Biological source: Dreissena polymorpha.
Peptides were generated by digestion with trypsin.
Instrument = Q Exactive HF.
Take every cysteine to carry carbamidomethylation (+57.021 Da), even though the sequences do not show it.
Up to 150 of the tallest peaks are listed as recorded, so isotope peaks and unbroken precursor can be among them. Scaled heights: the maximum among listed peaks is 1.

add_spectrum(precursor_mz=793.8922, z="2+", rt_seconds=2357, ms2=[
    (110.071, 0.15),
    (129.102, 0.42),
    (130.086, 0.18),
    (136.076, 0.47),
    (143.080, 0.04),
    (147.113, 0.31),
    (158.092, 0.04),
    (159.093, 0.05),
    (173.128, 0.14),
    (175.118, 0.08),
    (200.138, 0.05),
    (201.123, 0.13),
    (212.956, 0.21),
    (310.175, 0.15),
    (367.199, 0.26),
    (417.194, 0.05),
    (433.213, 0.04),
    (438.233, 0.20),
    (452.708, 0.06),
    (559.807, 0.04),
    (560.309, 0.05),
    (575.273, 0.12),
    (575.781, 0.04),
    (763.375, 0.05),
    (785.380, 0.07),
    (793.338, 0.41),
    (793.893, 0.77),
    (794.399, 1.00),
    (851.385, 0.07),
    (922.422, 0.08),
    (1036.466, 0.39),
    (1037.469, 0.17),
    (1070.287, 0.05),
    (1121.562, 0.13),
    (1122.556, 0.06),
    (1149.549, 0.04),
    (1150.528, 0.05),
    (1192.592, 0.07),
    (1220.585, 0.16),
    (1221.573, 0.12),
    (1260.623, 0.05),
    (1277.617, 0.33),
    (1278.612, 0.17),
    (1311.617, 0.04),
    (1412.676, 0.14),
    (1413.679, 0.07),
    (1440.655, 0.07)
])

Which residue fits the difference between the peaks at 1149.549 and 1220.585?
The spacing of 71.036 matches alanine (A), whose residue mass is 71.037.

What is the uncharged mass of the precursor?
Result 1585.770 Da; calc: (m/z − 1.00728) × 2.

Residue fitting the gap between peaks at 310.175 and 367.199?
Gap 57.024: glycine (G), residue mass 57.021.

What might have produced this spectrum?
RFEESTTANLAGYK 0.99

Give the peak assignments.
147.113 -> y1; 310.175 -> y2; 367.199 -> y3; 438.233 -> y4; 433.213 -> b3; 851.385 -> b7; 922.422 -> b8; 1036.466 -> b9; 1149.549 -> b10; 575.273 -> b10²⁺; 1220.585 -> b11; 1277.617 -> b12; 1440.655 -> b13; 129.102 -> y1-H2O; 130.086 -> y1-NH3; 1412.676 -> y13-H2O; 417.194 -> b7-H2O²⁺; 452.708 -> b8-H2O²⁺; 1192.592 -> a11; 785.380 -> precursor-NH3²⁺; 793.893 -> precursor²⁺; 136.076 -> imm. Y; 794.399 -> precursor²⁺ M+1; 1037.469 -> b9 M+1; 1278.612 -> b12 M+1; 1413.679 -> y13-H2O M+1

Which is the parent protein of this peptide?
Uncharacterized protein (DPMN_095309, A0A9D4L7M6), residues 267 to 280; it is shared, with other genes numbering 1.

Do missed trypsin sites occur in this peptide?
1, namely after R1.